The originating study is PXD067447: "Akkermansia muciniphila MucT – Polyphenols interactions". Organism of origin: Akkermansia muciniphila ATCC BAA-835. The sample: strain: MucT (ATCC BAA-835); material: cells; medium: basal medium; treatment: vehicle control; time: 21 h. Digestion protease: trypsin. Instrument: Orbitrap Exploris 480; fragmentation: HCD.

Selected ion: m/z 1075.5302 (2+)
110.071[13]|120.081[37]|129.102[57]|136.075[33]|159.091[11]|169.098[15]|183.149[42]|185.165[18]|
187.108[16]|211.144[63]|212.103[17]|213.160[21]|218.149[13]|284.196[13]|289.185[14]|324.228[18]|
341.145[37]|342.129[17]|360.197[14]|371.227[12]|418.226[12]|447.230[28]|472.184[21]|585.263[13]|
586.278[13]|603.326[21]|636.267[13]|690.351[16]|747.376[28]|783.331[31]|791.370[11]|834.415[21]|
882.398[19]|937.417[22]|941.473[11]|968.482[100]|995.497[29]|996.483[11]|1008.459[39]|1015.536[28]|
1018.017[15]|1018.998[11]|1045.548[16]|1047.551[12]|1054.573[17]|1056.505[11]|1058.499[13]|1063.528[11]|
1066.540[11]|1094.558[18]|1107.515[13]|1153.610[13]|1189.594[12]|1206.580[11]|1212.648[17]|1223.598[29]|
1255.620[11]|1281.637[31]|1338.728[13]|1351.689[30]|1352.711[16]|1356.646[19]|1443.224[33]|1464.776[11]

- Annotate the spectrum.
  * 218.149 = y2
* 289.185 = y3
* 418.226 = y4
* 636.267 = y6
* 783.331 = y7
* 882.398 = y8
* 995.497 = y9
* 1094.558 = y10
* 1223.598 = y11
* 1351.689 = y12
* 1464.776 = y13
* 968.482 = y17 2+
* 1018.017 = y18 2+
* 1056.505 = b9
* 129.102 = y1-H2O
* 1206.580 = y11-NH3
* 187.108 = a2
* 1066.540 = precursor-H2O 2+
* 341.145 = int. PNE
* 371.227 = int. LKE
* 472.184 = int. PNEM
* 120.081 = imm. F

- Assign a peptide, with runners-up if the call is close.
  #1 DVPNEMLKEVLVFCDEAAK: 99%

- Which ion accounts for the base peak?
  Identity of m/z 968.482: y17 2+ - the last 17 residues (PNEMLKEVLVFCDEAAK), charge 2+.

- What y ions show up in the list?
  y2, y3, y4, y6, y7, y8, y9, y10, y11, y12, y13, y17 and y18.

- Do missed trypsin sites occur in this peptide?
  1, after K8.